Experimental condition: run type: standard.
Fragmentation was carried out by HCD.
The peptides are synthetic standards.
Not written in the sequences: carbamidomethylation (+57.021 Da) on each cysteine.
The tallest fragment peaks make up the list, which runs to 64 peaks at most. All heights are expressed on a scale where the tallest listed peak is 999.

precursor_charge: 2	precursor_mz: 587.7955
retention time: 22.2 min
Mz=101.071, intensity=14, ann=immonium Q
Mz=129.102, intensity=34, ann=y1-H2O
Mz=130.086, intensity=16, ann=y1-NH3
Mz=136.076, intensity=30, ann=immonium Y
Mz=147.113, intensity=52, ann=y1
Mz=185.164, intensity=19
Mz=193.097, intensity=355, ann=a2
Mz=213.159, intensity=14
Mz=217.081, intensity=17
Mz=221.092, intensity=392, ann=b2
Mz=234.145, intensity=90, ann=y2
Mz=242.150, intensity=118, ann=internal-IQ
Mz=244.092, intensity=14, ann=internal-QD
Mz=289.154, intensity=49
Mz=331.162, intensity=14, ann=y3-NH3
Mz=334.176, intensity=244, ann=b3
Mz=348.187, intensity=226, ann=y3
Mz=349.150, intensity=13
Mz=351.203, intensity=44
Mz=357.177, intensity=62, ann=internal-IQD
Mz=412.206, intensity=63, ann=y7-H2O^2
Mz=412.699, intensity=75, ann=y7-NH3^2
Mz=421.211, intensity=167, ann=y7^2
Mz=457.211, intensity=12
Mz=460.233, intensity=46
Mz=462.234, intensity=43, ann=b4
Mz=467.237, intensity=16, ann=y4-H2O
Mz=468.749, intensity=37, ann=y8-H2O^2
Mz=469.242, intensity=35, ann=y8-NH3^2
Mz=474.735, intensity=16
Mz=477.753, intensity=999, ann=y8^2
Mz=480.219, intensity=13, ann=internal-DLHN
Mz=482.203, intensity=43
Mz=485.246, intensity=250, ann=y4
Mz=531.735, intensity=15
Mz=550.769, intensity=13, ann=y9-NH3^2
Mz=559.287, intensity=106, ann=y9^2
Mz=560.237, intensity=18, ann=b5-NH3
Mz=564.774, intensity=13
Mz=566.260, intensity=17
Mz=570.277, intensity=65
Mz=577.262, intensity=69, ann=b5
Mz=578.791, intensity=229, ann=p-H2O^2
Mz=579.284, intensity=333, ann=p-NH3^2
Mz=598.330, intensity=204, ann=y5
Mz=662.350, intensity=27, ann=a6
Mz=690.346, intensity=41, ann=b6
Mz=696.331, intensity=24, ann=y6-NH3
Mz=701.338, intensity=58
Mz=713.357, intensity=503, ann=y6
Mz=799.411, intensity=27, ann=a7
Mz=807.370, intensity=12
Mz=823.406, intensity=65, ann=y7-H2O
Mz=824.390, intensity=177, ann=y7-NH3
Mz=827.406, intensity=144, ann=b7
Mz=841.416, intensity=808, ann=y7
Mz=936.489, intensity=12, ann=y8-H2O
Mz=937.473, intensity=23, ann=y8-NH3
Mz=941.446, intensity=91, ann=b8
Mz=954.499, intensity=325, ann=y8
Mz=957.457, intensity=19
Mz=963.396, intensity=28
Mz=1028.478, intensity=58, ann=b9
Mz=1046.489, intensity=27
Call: GYIQDLHNSK - almost certain
PTMs: none
Error: -1.2 ppm
Share of listed intensity explained: 93%
Backbone bonds with an ion: 9 of 9
Observed mass: 1173.576 Da
Residues the ladder does not order: none